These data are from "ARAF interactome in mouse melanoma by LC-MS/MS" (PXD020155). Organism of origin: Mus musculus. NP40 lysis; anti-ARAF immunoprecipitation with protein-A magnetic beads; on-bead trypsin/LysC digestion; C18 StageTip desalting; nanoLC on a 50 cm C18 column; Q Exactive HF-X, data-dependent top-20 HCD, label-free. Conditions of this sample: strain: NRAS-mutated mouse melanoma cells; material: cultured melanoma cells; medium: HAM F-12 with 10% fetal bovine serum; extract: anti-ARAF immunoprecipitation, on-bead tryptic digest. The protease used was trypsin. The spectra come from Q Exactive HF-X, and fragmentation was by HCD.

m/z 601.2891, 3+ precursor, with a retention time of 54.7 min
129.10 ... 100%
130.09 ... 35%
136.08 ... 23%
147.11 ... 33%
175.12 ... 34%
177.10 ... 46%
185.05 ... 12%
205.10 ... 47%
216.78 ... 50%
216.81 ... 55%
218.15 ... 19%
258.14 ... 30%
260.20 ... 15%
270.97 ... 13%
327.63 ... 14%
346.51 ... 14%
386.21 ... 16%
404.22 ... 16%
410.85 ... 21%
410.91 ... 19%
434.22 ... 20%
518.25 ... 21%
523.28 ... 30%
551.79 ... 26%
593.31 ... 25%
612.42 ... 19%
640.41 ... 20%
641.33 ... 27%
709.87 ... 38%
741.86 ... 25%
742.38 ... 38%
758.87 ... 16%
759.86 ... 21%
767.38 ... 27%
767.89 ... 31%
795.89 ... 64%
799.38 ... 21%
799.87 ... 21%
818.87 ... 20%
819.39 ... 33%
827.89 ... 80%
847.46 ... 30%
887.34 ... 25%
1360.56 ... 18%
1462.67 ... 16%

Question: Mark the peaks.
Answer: y1 +K at 147.11, y3 +EQ at 404.22, y4 +N at 518.25, y10^2 at 641.33, y12^2 +SN at 741.86, y13^2 +D at 799.38, y14^2 +G at 827.89, b2 +FG at 205.10, y1-18 at 129.10, y1-17 at 130.09, y2-17 at 258.14, y3-18 at 386.21, y12-64^2 at 709.87, y13-64^2 at 767.38, y14-64^2 at 795.89, a2 at 177.10

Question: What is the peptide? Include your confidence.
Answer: FGDSNTVM[+15.9949]RFLNEQK, 99%

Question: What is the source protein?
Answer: Desmoplakin (Dsp, E9Q557), residues 929 to 943.